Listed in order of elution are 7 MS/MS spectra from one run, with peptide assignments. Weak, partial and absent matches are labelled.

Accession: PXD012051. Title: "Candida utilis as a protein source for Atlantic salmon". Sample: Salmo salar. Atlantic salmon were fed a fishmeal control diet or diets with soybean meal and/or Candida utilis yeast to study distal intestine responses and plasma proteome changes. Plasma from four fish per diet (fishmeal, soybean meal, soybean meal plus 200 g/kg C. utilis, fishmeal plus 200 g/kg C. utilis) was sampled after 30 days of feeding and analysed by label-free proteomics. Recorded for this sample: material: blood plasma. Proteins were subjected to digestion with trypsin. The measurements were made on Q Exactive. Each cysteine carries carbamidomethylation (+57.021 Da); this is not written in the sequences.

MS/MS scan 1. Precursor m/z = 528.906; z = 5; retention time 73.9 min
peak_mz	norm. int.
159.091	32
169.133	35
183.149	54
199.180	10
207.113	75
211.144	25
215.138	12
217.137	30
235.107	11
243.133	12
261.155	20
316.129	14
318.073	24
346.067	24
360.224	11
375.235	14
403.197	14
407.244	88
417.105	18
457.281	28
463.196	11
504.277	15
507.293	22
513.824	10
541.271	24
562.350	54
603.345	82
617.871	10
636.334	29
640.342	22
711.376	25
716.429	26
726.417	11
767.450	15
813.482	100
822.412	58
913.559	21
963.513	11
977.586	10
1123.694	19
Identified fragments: 375.235 is y11+++; 457.281 is y9++; 513.824 is y10++; 562.350 is y11++; 617.871 is y12-NH3++; 726.417 is y14++; 913.559 is y9; 963.513 is b9; 1123.694 is y11
Top hit: AKVETITGYLIEAQPLGGSRPAIKK, 60%
Likely interfering peptide: AYWEFVNK (2+, m/z 528.76): 235.107 is b2; 261.155 is y2; 360.224 is y3; 507.293 is y4; 636.334 is y5; 822.412 is y6

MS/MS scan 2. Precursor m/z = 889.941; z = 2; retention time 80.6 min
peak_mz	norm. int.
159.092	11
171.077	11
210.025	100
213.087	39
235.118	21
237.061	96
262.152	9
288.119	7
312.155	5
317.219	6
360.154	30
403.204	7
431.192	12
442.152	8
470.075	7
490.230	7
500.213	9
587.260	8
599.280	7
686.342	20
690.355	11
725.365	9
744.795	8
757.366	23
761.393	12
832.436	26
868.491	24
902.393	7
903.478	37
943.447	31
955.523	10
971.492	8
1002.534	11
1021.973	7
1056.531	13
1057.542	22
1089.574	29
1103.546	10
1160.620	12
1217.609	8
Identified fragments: 171.077 is b2-H2O; 317.219 is y3; 360.154 is internal PDF; 431.192 is internal APDF; 690.355 is y6; 761.393 is y7; 832.436 is y8; 903.478 is y9; 1002.534 is y10; 1089.574 is y11; 1160.620 is y12
Top hit: STAPDFASVAAACNVAVK, 90%

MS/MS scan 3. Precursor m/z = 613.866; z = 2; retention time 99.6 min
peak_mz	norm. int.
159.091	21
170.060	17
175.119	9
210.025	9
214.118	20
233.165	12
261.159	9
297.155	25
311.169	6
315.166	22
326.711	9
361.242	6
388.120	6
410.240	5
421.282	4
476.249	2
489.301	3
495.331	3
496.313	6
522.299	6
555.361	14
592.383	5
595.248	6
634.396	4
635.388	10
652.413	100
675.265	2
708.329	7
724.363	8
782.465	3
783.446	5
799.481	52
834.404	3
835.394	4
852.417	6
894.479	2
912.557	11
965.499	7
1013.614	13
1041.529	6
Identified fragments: 175.119 is y1; 214.118 is b2; 233.165 is internal LF-CO; 261.159 is internal LF; 297.155 is b3-H2O; 315.166 is b3; 326.711 is y6++; 410.240 is b4-H2O; 421.282 is internal PPLI; 476.249 is internal NTLF; 555.361 is y5; 635.388 is y6-NH3; 652.413 is y6; 799.481 is y7; 912.557 is y8; 1013.614 is y9
Top hit: VNTLFPPLIGR, 99%

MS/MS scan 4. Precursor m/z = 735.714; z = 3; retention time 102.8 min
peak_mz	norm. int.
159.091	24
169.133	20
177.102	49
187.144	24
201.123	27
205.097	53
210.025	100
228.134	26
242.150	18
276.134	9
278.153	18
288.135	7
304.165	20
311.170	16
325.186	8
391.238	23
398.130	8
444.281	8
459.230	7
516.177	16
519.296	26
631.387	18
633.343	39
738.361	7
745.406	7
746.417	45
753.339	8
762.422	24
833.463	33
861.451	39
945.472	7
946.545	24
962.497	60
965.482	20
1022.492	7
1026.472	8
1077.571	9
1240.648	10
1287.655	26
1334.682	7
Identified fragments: 276.134 is b2; 631.387 is y5; 745.406 is y6-NH3; 762.422 is y6; 833.463 is y7; 946.545 is y8; 965.482 is b8; 1077.571 is y9; 1240.648 is y10
Top hit: FQDFLGKEYMIAMQSLRK, 90%

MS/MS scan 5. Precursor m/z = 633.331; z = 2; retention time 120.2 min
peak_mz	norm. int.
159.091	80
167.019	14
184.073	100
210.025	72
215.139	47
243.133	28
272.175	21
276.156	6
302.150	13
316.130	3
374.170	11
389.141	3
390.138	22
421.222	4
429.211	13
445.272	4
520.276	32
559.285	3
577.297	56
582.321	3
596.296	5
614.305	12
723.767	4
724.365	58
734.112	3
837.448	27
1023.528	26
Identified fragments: 159.091 is imm(W); 215.139 is a2; 243.133 is b2; 276.156 is y2; 302.150 is internal FGP; 316.130 is internal EW; 374.170 is internal PFE; 429.211 is b3; 520.276 is y4; 559.285 is y5-H2O; 577.297 is y5; 724.365 is y6; 837.448 is y7; 1023.528 is y8
Top hit: LEWLFGPFEK, 99%

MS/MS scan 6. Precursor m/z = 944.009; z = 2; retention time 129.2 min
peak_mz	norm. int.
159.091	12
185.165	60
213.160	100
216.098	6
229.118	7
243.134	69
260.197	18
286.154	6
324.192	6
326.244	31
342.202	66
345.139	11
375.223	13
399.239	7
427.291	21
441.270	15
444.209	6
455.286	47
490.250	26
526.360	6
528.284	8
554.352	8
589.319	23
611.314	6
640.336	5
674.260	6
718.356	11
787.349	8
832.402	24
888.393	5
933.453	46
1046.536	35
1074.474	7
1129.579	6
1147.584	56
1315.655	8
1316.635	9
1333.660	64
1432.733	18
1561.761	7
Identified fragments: 159.091 is imm(W); 185.165 is a2; 213.160 is b2; 216.098 is internal TN; 229.118 is internal EV; 243.134 is internal LE; 260.197 is y2; 286.154 is internal VW; 324.192 is internal VLE-H2O; 326.244 is b3; 342.202 is internal VLE; 345.139 is internal TNE; 375.223 is y3; 427.291 is a4; 441.270 is internal VLEV; 444.209 is internal TNEV; 455.286 is b4; 490.250 is y4; 526.360 is a5; 528.284 is internal LEVW; 554.352 is b5; 589.319 is y5; 718.356 is y6; 832.402 is y7; 933.453 is y8; 1046.536 is y9; 1129.579 is y10-H2O; 1147.584 is y10; 1315.655 is y11-H2O; 1316.635 is y11-NH3; 1333.660 is y11; 1432.733 is y12; 1561.761 is y13
Top hit: LVLEVWTLTNEVDDLK, 99%

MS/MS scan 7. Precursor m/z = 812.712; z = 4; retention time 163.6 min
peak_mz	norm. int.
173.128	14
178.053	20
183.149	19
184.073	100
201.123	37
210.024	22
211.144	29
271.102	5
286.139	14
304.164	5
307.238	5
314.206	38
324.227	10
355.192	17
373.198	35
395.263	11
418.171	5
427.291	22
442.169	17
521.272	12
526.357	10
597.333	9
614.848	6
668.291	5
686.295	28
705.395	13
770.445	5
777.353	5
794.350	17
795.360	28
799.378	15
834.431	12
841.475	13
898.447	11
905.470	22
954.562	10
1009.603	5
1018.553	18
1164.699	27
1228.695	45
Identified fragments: 173.128 is a2; 201.123 is b2; 286.139 is internal LGD; 314.206 is b3; 324.227 is internal PLI; 395.263 is internal PLIA; 427.291 is b4; 521.272 is y5; 526.357 is b5; 614.848 is y12++; 705.395 is y7; 834.431 is y8; 841.475 is y9-CH4SO; 905.470 is y9; 954.562 is y10-CH4SO; 1009.603 is b10; 1018.553 is y10; 1164.699 is y12-CH4SO; 1228.695 is y12
Top hit: SLILVGLAQNLPDSTLGDLVPLIAEALAM[+15.9949]GVK, 90%